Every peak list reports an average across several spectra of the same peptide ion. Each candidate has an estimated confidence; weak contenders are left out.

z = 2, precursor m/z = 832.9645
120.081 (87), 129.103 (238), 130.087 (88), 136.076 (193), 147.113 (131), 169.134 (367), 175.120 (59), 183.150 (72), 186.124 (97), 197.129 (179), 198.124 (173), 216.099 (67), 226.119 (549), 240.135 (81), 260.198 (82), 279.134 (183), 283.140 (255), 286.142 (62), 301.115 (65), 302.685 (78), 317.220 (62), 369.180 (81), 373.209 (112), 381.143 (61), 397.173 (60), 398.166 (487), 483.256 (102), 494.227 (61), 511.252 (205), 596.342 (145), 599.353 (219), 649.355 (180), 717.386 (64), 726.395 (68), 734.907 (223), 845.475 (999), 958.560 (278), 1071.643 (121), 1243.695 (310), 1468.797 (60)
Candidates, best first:
1. PVPQGDILPVSNSTLK (very high)
Chemical formula: C74H125N19O24
Matched intensity: 73%
What each peak is:
120.081 87 ?
129.103 238 y1-H2O+
130.087 88 y1-NH3+
136.076 193 ?
147.113 131 y1+
169.134 367 a2+
175.120 59 ?
183.150 72 ?
186.124 97 ?
197.129 179 b2+
198.124 173 int(PQ-CO)
216.099 67 ?
226.119 549 int(PQ)
240.135 81 ?
260.198 82 y2+
279.134 183 ?
283.140 255 int(PQG)
286.142 62 int(GDI)
301.115 65 int(QGD)
302.685 78 ?
317.220 62 ?
369.180 81 ?
373.209 112 ?
381.143 61 ?
397.173 60 ?
398.166 487 int(PQGD)
483.256 102 ?
494.227 61 ?
511.252 205 int(PQGDI)
596.342 145 ?
599.353 219 ?
649.355 180 y6+
717.386 64 ?
726.395 68 y14-NH3++
734.907 223 y14++
845.475 999 y8+
958.560 278 y9+
1071.643 121 y10+
1243.695 310 y12+
1468.797 60 y14+

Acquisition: Sample from Escherichia coli. These are HCD spectra.